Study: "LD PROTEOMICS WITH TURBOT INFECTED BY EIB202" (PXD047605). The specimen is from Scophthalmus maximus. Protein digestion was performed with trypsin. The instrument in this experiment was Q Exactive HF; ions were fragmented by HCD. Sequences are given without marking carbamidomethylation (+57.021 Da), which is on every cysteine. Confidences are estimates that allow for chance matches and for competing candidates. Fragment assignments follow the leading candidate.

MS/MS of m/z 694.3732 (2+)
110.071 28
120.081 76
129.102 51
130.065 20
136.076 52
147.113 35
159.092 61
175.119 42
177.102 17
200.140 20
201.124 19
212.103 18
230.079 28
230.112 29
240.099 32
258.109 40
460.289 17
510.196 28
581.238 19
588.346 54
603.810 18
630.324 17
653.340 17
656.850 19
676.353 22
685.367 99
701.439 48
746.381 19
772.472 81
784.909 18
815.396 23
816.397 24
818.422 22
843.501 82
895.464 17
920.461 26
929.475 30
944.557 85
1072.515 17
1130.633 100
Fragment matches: 175.119: y1+ +R, 460.289: y4+ +TAI, 588.346: y5+ +Q, 701.439: y6+ +I, 772.472: y7+ +A, 843.501: y8+ +A, 944.557: y9+ +T, 1130.633: y10+ +W, 258.109: b2+ +QE, 240.099: b2-H2O+, 230.112: a2+, 685.367: prec-H2O++, 159.092: imm. W
First choice: QEWTAAIQTAIR
Confidence in the match: confident, 99%
Could also be: n/a
PTMs: none
Elemental formula: C61H98N18O19
Calculated mass: 1386.7256 Da
Mass error: +4.5 ppm
Share of listed intensity explained: 52%
Bonds covered: 8 of 11
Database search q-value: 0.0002
Precursor neutral mass: 1386.732 Da
Order taken from the database: Q1-E2, T9-I11